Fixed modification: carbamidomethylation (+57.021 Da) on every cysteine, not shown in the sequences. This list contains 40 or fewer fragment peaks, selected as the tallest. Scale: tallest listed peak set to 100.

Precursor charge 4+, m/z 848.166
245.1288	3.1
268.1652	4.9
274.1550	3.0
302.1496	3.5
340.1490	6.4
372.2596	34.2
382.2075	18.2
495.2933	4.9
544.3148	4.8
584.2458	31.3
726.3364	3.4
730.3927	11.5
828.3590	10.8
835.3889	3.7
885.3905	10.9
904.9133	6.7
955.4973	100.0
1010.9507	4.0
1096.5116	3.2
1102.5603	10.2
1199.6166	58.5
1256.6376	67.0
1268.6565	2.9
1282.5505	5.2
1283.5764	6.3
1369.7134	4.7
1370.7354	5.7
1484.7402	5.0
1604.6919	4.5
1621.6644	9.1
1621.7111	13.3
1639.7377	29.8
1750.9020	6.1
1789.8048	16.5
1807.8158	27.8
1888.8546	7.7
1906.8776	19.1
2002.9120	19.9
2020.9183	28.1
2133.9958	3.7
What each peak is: y3 372.2596, y5 544.3148, y6 730.3927, y8 955.4973, y9 1102.5603, y10 1199.6166, y11 1256.6376, y12 1369.7134, y16 1750.9020, b7 835.3889, b14 1639.7377, b16 1807.8158, b17 1906.8776, b18 2020.9183, b18^2+ 1010.9507, b19 2133.9958, b3-H2O 340.1490, b14-H2O 1621.7111, b16-H2O 1789.8048, b17-H2O 1888.8546, b18-H2O 2002.9120, internal PF 245.1288, internal PAV 268.1652, internal GPF 302.1496, internal PAVN 382.2075, internal PAVNI 495.2933, internal PQWGD 584.2458
Peptide call: ELDPDHKPDFTNTEPAVNIGPFPQWGDPKK, probable, 90%
Modifications: none
Formula: C154H225N39O48
Monoisotopic mass: 3388.6364 Da
Bond coverage: 12 of 29
Protein: GTP cyclohydrolase II (SMACR_07018, A0A8S8ZCW7)
Residues: 159-188
Taxon: Sordaria macrospora
Order taken from the database: E1-K7, P8-E14, P15-A16, P23-Q24, G26-D27, P28-K30

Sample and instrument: The sample was obtained from Sordaria macrospora. Digestion enzyme: trypsin.